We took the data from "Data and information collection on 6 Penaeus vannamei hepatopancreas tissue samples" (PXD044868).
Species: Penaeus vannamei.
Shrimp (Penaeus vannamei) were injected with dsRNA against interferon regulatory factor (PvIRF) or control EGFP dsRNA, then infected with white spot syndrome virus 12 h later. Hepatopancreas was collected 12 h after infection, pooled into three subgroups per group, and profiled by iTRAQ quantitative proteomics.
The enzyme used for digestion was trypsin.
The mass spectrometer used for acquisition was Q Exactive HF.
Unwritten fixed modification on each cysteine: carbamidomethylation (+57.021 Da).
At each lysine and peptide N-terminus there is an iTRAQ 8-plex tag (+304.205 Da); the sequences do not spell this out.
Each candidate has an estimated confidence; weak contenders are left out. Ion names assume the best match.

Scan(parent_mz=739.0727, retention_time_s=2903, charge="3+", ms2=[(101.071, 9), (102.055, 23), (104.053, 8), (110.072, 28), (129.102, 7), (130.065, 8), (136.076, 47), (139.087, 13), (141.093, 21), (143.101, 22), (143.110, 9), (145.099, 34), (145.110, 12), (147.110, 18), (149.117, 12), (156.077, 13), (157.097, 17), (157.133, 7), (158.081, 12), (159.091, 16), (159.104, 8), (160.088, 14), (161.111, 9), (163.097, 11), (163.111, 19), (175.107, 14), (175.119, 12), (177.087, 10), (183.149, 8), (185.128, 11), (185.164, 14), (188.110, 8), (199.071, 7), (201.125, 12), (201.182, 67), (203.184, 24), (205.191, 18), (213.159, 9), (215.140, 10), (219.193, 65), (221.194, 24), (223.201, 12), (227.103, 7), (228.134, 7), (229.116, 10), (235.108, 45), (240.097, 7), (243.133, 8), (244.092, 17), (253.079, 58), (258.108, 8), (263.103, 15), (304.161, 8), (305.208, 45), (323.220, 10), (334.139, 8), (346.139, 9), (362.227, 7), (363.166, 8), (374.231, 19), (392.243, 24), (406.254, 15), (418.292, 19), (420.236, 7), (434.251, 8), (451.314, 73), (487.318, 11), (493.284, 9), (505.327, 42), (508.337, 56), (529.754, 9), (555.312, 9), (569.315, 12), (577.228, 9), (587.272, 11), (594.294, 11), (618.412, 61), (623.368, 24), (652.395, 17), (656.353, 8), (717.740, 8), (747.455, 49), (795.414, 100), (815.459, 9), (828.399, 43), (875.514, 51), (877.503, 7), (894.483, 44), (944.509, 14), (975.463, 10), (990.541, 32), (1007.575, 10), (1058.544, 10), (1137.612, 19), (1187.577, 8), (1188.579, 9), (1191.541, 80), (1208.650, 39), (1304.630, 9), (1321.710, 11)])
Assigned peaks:
451.314: y1 +K
508.337: y2 +G
623.368: y3 +D
795.414: y5 +GD
894.483: y6 +V
1007.575: y7 +L
392.243: b1 +S
505.327: b2 +L
618.412: b3 +L
747.455: b4 +E
875.514: b5 +Q
990.541: b6 +N[Deamidated]
1137.612: b7 +F
1208.650: b8 +A
1321.710: b9 +L
487.318: b2-H2O
334.139: int(N[Deamidated]FA)
101.071: Imm-Q
102.055: Imm-E
Candidate peptides:
#1 SLLEQN[Deamidated]FALVGDDGK, 0.99
Elemental formula: C84[13C]14H159N23[15N]2O32
Mass error: -1.4 ppm
Bonds covered: 13 of 14
Protein: PAT complex subunit CCDC47 (C7M84_005331, A0A3R7M9Z8)
Protein's organism: Penaeus vannamei
Measured neutral mass: 2214.196 Da